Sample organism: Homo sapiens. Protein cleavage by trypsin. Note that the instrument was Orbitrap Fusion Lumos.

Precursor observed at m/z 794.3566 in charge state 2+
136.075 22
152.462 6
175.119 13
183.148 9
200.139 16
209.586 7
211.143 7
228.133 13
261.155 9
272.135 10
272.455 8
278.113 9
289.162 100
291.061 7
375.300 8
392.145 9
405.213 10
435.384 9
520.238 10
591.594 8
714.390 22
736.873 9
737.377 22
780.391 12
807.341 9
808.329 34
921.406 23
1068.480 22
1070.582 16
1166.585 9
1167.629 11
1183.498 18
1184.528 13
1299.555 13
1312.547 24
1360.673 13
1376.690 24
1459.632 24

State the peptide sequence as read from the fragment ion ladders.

For the precursor at m/z 794.3566 in charge state 2+, the neutral mass is 1586.699 Da.

The y series goes from the C-terminus, and its starting value is water plus a proton (19.018):
y1 175.119: +156.101 = R
y2 289.162: +114.043 = N
y 808.329: +519.167 = unidentified residues
y 921.406: +113.077 = L/I
y 1068.480: +147.074 = F
y 1183.498: +115.018 = D
y 1312.547: +129.049 = E
y 1459.632: +147.085 = F
End of the y ladder to MH+: 128.07 = K

b ions, from the N-terminus, starting at a proton (1.007):
b 405.213: +404.206 = unidentified residues
b 520.238: +115.025 = D
b 780.391: +260.153 = possibly F + L/I (order not shown)
b 1184.528: +404.137 = unidentified residues
b 1299.555: +115.027 = tentatively D
Between the last b ion and the whole peptide (MH+ - H2O): 270.14 = possibly N + R (order not shown)

These steps get as far as KFEDFL<gap 404.137><gap 115.027>NR, leaving the gaps open. L is written for L/I.

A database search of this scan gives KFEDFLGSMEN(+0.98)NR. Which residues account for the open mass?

404.137: GSME, 404.137 by calculation
115.027: N(+0.98), 115.027 by calculation
Whole peptide: calculated 1586.704 Da, measured 1586.699.

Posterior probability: 0.99
Peak labels:
175.12 y1
272.14 y2-NH3
289.16 y2
392.15 int(FED)
405.21 b3
520.24 b4
780.39 b6
808.33 y7
921.41 y8
1068.48 y9
1183.50 y10
1184.53 b10
1299.56 b11
1312.55 y11
1459.63 y12